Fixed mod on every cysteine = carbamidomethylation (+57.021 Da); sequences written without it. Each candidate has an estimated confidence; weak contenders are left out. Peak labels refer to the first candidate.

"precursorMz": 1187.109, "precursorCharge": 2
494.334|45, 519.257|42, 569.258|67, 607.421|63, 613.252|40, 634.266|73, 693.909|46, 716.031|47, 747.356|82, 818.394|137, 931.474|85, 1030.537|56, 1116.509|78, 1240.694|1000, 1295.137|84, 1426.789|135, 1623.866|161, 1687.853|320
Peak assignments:
634.27: y5+
747.36: y6+ +I
818.39: y7+ +A
931.47: y8+ +L
1030.54: y9+ +V
1240.69: y11+ +PI
1426.79: y13+ +SV
1687.85: y15+ +NM(ox)
1623.87: y15-CH4SO+
569.26: b6-H2O+
1116.51: b11-NH3+
494.33: internal-PIVLA
607.42: internal-PIVLAI
What it could be:
1. LDDGSVVNM(ox)SVPIVLAIDDEQK (90%)
Modifications: oxidation on M9
Calculated monoisotopic mass: 2372.1781 Da
Intensity explained: 90%
Bond coverage: 8 of 21
Organism: Arabidopsis thaliana

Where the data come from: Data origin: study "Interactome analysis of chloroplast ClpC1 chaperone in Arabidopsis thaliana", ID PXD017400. The sample is from Arabidopsis thaliana. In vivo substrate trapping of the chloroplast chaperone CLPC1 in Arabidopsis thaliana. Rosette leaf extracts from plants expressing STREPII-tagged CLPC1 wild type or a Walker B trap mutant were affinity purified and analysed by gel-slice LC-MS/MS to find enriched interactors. The sample: material: rosette leaf, StrepTactin affinity eluate. Proteins were digested with trypsin. Acquisition instrument: Q Exactive.